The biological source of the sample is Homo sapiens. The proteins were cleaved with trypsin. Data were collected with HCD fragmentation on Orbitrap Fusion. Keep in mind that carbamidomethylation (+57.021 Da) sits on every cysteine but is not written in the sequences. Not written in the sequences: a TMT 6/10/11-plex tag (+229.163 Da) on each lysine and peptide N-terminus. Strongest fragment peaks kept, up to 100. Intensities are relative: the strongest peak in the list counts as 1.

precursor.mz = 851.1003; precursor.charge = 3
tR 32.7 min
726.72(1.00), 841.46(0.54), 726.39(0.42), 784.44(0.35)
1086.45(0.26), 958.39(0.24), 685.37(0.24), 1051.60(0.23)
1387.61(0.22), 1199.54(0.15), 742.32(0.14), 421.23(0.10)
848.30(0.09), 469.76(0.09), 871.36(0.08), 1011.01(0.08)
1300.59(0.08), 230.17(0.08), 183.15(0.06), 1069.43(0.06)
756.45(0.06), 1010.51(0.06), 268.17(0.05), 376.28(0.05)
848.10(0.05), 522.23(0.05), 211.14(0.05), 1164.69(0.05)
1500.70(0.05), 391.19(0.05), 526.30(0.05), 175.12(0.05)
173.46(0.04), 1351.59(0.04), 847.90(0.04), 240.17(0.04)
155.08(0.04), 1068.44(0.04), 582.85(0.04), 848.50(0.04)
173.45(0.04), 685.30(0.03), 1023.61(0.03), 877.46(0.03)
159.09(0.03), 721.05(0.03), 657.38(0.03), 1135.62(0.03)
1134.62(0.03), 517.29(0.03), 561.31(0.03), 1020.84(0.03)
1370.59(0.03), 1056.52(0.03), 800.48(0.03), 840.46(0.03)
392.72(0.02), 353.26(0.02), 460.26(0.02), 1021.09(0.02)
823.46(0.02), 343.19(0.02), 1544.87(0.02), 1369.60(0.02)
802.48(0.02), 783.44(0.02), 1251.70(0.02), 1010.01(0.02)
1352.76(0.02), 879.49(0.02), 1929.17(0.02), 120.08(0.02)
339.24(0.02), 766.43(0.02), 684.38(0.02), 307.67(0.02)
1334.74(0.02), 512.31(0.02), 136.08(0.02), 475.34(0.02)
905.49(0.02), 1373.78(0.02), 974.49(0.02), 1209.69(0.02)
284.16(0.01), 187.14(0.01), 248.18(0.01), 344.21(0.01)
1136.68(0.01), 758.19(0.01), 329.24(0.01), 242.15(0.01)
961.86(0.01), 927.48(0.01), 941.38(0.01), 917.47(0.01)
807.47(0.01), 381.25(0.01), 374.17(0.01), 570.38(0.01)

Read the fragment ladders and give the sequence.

With a charge of 3+, the precursor at m/z 851.1003 amounts to 2550.279 Da as a neutral molecule.

y ladder, starting at 19.018 for water plus a proton, read from the C-terminus:
y1 175.12: +156.10 = R
y3 391.19: +216.07 = maybe D + T, or E + S; order not shown
y4 522.23: +131.04 = M
y5 685.30: +163.07 = Y
y6 742.32: +57.02 = G
y7 871.36: +129.04 = E
y8 958.39: +87.03 = S
y9 1086.45: +128.06 = Q
y10 1199.54: +113.09 = L/I
y11 1300.59: +101.05 = T
y12 1387.61: +87.02 = S
y13 1500.70: +113.09 = L/I
Intact peptide (MH+) less the final y ion: 1050.59 = a stretch of undetermined residues

b series (read from the N-terminus; start 1.007, a proton):
b2 460.26: +459.25 = maybe E + T, or M + V, after taking off the terminal +229.16; order not shown
b3 517.29: +57.03 = G
b5 685.37: +168.08 = maybe A + P; order not shown
b6 784.44: +99.07 = V
b7 841.46: +57.02 = G
b9 1051.60: +210.14 = maybe L/I + P; order not shown
b10 1164.69: +113.09 = L/I
b12 1352.76: +188.07 = maybe G + M, or S + T; order not shown

These steps get as far as <459.25>G<168.08>VG<210.14>LSTLQSEGYM<216.07>R, leaving the gaps open. L is written for L/I.

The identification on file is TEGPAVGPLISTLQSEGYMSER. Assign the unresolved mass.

The gap of 459.25 is [TMT6plex]-TE, calculated 459.253.
The gap of 168.08 is PA, calculated 168.090.
The gap of 210.14 is PL, calculated 210.137.
The gap of 216.07 is SE, calculated 216.075.
Whole peptide: calculated 2550.284 Da, measured 2550.279.

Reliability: high, 99%
Fragment annotation: 136.08 -> imm(Y), 155.08 -> internal GP, 175.12 -> y1, 183.15 -> internal PL-CO, 211.14 -> internal PL, 230.17 -> tag ion, 242.15 -> internal LQ, 268.17 -> internal PAV, 374.17 -> y3-NH3, 381.25 -> internal GPLI, 391.19 -> y3, 460.26 -> b2, 512.31 -> internal PLIST, 517.29 -> b3, 522.23 -> y4, 657.38 -> a5, 685.30 -> y5, 685.37 -> b5, 742.32 -> y6, 756.45 -> a6, 766.43 -> b6-H2O, 784.44 -> b6, 841.46 -> b7, 871.36 -> y7, 958.39 -> y8, 1023.61 -> a9, 1051.60 -> b9, 1068.44 -> y9-H2O, 1069.43 -> y9-NH3, 1086.45 -> y9, 1136.68 -> a10, 1164.69 -> b10, 1199.54 -> y10, 1300.59 -> y11, 1334.74 -> b12-H2O, 1352.76 -> b12, 1369.60 -> y12-H2O, 1370.59 -> y12-NH3, 1387.61 -> y12, 1500.70 -> y13